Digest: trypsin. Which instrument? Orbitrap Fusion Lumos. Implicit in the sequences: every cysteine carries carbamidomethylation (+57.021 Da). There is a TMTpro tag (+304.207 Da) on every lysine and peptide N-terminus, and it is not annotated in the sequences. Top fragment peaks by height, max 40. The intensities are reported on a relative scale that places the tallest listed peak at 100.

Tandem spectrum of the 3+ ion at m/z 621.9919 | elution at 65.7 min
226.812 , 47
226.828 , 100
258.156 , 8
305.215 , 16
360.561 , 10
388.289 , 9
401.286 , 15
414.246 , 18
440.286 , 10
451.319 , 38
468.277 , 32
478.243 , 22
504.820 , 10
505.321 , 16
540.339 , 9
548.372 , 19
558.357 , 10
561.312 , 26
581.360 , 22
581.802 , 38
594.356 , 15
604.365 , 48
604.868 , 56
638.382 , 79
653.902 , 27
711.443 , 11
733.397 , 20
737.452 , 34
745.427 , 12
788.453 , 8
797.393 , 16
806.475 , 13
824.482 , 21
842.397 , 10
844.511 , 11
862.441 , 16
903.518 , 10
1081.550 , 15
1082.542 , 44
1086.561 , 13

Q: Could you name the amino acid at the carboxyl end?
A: R = arginine.

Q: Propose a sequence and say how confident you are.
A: YIGVSNETAFGVM[+15.9949]R (0.99)

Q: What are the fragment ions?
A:
638.382  b(3)
737.452  b(4)
468.277  b(1)
561.312  y(5)-CH4SO
478.243  y(4)
581.360  b(2)
824.482  b(5)
733.397  y(7)-CH4SO
414.246  y(4)-CH4SO
305.215  tag ion
862.441  y(8)-CH4SO
797.393  y(7)
806.475  b(5)-H2O
440.286  a(1)
258.156  y(2)-CH4SO